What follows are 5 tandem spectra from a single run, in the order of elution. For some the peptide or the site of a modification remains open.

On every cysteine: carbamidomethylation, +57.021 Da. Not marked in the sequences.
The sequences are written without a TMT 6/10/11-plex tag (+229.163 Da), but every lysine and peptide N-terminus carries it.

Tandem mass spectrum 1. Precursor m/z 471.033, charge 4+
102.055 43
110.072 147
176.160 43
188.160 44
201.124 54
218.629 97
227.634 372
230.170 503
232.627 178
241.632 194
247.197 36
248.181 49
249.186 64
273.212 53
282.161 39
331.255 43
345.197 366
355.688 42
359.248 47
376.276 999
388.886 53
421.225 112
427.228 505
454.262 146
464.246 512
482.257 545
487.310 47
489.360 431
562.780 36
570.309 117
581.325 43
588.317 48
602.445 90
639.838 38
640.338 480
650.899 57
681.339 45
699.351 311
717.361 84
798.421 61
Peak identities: 376.28 is y1 | 489.36 is y2 | 602.45 is y3 | 650.90 is y7^2 | 345.20 is b1 | 482.26 is b2 | 241.63 is b2^2 | 581.33 is b3 | 355.69 is b4^2 | 388.89 is b6^3 | 640.34 is b7^2 | 427.23 is b7^3 | 359.25 is y1-17 | 464.25 is b2-18 | 232.63 is b2-18^2 | 282.16 is b3-18^2 | 454.26 is a2 | 487.31 is EK internal | 570.31 is KD[Dehydrated]D internal | 699.35 is EKD[Dehydrated]D internal | 102.06 is imm(E) | 110.07 is imm(H) | 230.17 is whole tag
Best candidate: DHVEKD[Dehydrated]DIIK
ID confidence: tentative, 45%
Other contenders: DHVEKDD[Dehydrated]IIK (tentative, 45%)
Protein match: Kelch-like protein 41 (Klhl41, A2AUC9)
Protein positions: 234-243

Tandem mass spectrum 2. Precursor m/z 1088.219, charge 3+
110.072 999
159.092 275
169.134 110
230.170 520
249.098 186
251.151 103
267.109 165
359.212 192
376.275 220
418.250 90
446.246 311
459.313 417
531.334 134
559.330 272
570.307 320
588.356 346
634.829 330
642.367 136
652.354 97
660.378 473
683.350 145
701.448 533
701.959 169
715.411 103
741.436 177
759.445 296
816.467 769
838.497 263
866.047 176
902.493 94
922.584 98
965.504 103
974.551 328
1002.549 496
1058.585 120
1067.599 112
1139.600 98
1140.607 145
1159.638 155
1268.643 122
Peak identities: 376.28 is y1 | 652.35 is y3 | 902.49 is y5 | 359.21 is b1 | 446.25 is b2 | 559.33 is b3 | 660.38 is b4 | 759.45 is b5 | 816.47 is b6 | 1002.55 is b7 | 1139.60 is b8 | 570.31 is b8^2 | 1268.64 is b9 | 634.83 is b9^2 | 683.35 is b10^2 | 459.31 is y2-64 | 588.36 is y3-64 | 838.50 is y5-64 | 1058.59 is y7-64 | 1159.64 is y8-64 | 642.37 is b4-18 | 741.44 is b5-18 | 418.25 is a2 | 531.33 is a3 | 974.55 is a7 | 249.10 is HE-18 internal | 251.15 is HL internal | 267.11 is HE internal | 110.07 is imm(H) | 159.09 is imm(W) | 230.17 is whole tag | 1140.61 is b8 iso1
Best candidate: ESITVGWHEPVSN[Deamidated]GGSAVTGYHLEM[Oxidation]K at M+2
ID confidence: good, 90%
Elemental formula: C138[13C]8H224N34[15N]2O46S
Protein match: Titin (Ttn, A2ASS6)
Protein positions: 28473-28498

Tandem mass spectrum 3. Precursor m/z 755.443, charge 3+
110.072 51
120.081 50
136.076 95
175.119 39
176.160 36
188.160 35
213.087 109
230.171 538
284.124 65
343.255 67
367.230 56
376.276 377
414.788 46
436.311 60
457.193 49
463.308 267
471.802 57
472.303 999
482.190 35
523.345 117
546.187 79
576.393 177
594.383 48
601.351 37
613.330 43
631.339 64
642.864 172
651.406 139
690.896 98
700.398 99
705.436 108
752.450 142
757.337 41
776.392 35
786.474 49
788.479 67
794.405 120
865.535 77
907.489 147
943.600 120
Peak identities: 376.28 is y1 | 523.35 is y2 | 594.38 is y3 | 651.41 is y4 | 752.45 is y5 | 865.54 is y6 | 343.26 is b1 | 414.79 is b4^2 | 943.60 is b5 | 472.30 is b5^2 | 700.40 is b9^2 | 457.19 is P[Oxidation]EDV internal | 601.35 is KGAD internal | 120.08 is imm(F) | 230.17 is whole tag
Best candidate: LKGADP[Oxidation]EDVITGAFK
ID confidence: tentative, 45%

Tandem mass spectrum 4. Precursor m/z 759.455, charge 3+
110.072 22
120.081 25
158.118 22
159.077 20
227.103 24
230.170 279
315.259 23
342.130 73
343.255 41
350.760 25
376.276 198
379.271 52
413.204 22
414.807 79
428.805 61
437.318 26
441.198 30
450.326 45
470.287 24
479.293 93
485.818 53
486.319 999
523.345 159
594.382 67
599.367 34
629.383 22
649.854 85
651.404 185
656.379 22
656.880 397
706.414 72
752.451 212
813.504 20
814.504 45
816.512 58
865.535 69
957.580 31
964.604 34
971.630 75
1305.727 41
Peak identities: no assignments
Best candidate: unknown

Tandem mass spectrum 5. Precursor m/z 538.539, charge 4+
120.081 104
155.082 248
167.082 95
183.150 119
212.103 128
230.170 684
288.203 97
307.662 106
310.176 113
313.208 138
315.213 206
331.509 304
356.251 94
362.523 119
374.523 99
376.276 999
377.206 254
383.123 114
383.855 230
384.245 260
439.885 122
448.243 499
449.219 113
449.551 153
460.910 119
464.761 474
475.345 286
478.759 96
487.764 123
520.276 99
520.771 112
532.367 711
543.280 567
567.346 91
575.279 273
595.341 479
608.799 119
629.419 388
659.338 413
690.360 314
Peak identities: 376.28 is y1 | 475.35 is y2 | 532.37 is y3 | 629.42 is y4 | 315.21 is y4^2 | 690.36 is y10^2 | 377.21 is b1 | 448.24 is b2 | 659.34 is b4 | 384.25 is b2-64 | 595.34 is b4-64 | 155.08 is PG internal | 212.10 is PN internal | 230.17 is whole tag
Best candidate: M[Oxidation]APNIPLEMELPGVK with a calcium ion in place of two protons (+37.947 Da); the site is not settled
ID confidence: good, 90%
Protein match: PDZ and LIM domain protein 3 (Pdlim3, A0A1B0GSX6)
Protein positions: 170-184

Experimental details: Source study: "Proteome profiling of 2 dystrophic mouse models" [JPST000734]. Source organism: Mus musculus. Conditions of this sample: strain: C57BL/6 background; material: tibialis anterior muscle; health: mixed: healthy and Duchenne muscular dystrophy models; time: 16 weeks of age; multiplexed genotypes: wild type, mdx, mdx52 (3 mice each); fraction: IEF fraction 59. Digestion protease: trypsin. Recorded with HCD fragmentation (instrument: Q Exactive).